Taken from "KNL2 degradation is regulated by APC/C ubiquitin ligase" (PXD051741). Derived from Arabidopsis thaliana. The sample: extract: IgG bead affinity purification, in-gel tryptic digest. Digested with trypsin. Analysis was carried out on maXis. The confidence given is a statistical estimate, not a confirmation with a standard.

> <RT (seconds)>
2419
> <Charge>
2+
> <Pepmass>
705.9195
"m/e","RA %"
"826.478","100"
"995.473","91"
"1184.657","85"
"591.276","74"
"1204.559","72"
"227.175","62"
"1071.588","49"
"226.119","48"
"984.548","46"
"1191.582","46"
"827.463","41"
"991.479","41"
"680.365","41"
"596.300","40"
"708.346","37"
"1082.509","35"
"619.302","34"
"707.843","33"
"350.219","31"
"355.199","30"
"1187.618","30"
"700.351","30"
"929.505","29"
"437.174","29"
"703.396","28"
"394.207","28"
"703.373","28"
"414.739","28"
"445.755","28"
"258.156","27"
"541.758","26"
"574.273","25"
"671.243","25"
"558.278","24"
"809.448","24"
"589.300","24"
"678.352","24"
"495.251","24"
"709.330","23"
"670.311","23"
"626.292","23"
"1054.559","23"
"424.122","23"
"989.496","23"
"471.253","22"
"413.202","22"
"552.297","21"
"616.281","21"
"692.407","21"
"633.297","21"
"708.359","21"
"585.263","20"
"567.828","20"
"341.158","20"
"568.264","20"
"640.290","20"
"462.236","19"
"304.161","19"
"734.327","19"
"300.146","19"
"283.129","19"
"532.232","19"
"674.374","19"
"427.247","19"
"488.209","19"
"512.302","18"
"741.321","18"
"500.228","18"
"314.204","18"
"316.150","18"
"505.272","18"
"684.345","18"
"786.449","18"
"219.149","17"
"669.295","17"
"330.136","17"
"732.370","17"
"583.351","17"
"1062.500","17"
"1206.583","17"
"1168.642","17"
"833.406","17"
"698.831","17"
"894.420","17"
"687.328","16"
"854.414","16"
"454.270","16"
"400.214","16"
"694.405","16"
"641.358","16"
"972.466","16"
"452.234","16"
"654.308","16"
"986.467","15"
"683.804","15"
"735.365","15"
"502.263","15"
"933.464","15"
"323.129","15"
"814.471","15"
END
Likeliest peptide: IIISGTPIQNNLK
Confidence in the match: 0.90
Competing matches: none
Modified residues: none; Molecular formula: C63H111N17O19; Calculated monoisotopic mass: 1409.8242 Da; Error: +0.2 ppm; Bonds covered: 4 of 12; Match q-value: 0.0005; Observed mass: 1409.824 Da; Residues the ladder does not order: G5-T6, P7-K13
Fragment ions: 826.478 is y7; 984.548 is y9; 1071.588 is y10; 1184.657 is y11; 227.175 is b2; 471.253 is y4-NH3; 809.448 is y7-NH3; 1054.559 is y10-NH3